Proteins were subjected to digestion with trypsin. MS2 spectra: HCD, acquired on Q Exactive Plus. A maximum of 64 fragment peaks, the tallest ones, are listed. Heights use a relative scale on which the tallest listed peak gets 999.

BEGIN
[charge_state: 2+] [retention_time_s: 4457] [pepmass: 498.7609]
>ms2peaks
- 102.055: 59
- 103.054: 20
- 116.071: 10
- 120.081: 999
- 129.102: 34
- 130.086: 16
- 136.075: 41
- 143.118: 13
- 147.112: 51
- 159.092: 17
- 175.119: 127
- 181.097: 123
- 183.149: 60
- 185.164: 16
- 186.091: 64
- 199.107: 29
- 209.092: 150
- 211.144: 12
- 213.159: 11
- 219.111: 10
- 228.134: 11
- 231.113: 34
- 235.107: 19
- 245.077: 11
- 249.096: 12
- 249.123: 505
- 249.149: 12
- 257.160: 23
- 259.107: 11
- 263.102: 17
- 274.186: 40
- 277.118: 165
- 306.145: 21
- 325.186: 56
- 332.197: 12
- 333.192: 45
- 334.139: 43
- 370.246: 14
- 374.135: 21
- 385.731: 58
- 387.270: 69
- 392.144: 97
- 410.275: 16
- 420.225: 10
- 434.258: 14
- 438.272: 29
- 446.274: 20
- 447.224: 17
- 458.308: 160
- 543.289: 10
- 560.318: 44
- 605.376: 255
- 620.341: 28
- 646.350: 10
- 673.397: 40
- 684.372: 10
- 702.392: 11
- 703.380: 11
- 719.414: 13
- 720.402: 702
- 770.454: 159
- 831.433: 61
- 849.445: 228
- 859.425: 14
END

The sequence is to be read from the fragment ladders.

The precursor appears at m/z 498.7609 with charge 2+; its neutral mass is 995.507 Da.

y ladder from the C-terminus, baseline water + proton = 19.018:
y1 175.119: +156.101 = R
y2 274.186: +99.067 = V
y3 387.270: +113.084 = L/I
y4 458.308: +71.038 = A
y5 605.376: +147.068 = F
y6 720.402: +115.026 = D
y7 849.445: +129.043 = E
Spacing between the final y ion and MH+: 147.07 = F

b ladder as read from the N-terminus, with a proton (1.007) as the base:
b2 277.118: +276.111 = a gap that may be E + F (this step gives no order)
b3 392.144: +115.026 = D

The peptide assignment is FEDFALVR, for which the calculated mass is 995.508 Da. These steps cannot tell L from I.

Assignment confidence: 99%
Peak identities:
- y1, 175.12
- y2, 274.19
- y3, 387.27
- y4, 458.31
- y5, 605.38
- y6, 720.40
- y7, 849.45
- b2, 277.12
- b3, 392.14
- y2-NH3, 257.16
- y3-NH3, 370.25
- y6-H2O, 702.39
- y6-NH3, 703.38
- y7-H2O, 831.43
- b2-H2O, 259.11
- b3-H2O, 374.14
- a2, 249.12
- int. LV-CO, 185.16
- int. LV, 213.16
- int. FA, 219.11
- int. DF-CO, 235.11
- int. ED, 245.08
- int. DF, 263.10
- int. FAL, 332.20
- int. DFA, 334.14
- int. DFAL, 447.22
- Imm-E, 102.06
- Imm-F, 120.08